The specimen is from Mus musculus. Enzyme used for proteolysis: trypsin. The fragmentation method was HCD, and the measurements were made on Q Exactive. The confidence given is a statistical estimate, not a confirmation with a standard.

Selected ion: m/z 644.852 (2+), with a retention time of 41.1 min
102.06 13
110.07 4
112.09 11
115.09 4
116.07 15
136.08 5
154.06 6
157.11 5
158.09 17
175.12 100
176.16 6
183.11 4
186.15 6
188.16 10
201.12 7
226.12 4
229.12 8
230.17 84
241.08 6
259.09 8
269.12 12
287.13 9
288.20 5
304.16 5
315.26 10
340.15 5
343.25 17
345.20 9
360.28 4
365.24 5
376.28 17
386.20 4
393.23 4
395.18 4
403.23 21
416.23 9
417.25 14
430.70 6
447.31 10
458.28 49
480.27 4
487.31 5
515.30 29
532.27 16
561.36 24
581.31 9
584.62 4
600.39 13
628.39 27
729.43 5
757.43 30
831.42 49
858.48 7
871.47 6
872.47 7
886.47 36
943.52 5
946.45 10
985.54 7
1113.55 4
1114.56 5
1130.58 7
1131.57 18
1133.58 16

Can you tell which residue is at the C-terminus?
R, that is, arginine.

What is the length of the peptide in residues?
9 residues long.

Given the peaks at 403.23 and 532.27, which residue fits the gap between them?
The observed gap, 129.04, agrees with the residue mass of glutamate (E), 129.04.

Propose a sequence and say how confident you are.
* [TMT6plex]-LDGIEEVER, 99%

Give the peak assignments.
102.06,immonium E
112.09,immonium R-NH3
157.11,y1-H2O
158.09,y1-NH3
175.12,y1
201.12,int. EV-CO
229.12,int. EV
230.17,intact tag
241.08,int. EE-H2O
259.09,int. EE
287.13,y2-NH3
304.16,y2
315.26,a1
343.25,b1
386.20,y3-NH3
403.23,y3
458.28,b2
487.31,a3
515.30,b3
532.27,y4
600.39,a4
628.39,b4
729.43,a5
757.43,b5
831.42,y7
858.48,a6
886.47,b6
946.45,y8
985.54,b7

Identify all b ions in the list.
b1, b2, b3, b4, b5, b6 and b7.

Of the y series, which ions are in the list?
y1, y2, y3, y4, y7 and y8.

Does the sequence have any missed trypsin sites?
No missed cleavages.

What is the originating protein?
Filamin-A-interacting protein 1 (Filip1, Q9CS72), residues 600 to 608.